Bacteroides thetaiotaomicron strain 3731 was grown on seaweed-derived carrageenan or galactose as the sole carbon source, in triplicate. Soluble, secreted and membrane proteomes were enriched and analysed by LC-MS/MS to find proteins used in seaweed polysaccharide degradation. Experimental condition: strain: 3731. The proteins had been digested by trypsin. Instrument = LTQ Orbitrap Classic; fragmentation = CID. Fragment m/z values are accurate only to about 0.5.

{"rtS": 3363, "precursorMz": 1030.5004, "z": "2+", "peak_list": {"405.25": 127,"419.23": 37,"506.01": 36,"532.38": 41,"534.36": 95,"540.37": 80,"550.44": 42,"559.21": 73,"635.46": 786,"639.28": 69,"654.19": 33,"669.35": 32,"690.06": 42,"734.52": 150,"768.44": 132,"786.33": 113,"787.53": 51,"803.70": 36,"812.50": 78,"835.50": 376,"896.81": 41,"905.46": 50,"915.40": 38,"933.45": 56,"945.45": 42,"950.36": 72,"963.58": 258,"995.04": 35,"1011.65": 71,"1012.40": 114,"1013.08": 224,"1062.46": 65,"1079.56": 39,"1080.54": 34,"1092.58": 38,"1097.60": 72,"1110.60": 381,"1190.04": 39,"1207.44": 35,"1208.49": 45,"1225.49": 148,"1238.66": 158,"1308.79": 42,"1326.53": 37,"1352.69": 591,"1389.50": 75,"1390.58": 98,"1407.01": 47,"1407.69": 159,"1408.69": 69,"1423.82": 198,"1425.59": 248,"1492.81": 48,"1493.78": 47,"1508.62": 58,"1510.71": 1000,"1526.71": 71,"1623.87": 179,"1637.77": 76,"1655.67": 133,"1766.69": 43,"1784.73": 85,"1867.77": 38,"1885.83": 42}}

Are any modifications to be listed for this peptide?
No modifications to list.

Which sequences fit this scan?
YSSVISANQFQTVTEETR
Confidence: 99%

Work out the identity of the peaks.
405.25 -> y3 | 419.23 -> b4-18 | 532.38 -> b5-18 | 534.36 -> y4 | 550.44 -> b5 | 635.46 -> y5 | 734.52 -> y6 | 812.50 -> y14(2+) | 835.50 -> y7 | 905.46 -> y16(2+) | 933.45 -> b9-17 | 945.45 -> y8-18 | 950.36 -> b9 | 963.58 -> y8 | 1079.56 -> b10-18 | 1092.58 -> y9-18 | 1097.60 -> b10 | 1110.60 -> y9 | 1208.49 -> b11-17 | 1225.49 -> b11 | 1238.66 -> y10 | 1308.79 -> b12-18 | 1326.53 -> b12 | 1352.69 -> y11 | 1407.69 -> b13-18 | 1423.82 -> y12 | 1425.59 -> b13 | 1492.81 -> y13-18 | 1510.71 -> y13 | 1526.71 -> b14 | 1623.87 -> y14 | 1637.77 -> b15-18 | 1655.67 -> b15 | 1784.73 -> b16 | 1885.83 -> b17

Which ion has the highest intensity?
The peak at m/z 1510.71 is assigned to y13, which represents the last 13 residues (SANQFQTVTEETR), charge 1+.

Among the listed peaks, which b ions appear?
b5, b9, b10, b11, b12, b13, b14, b15, b16 and b17.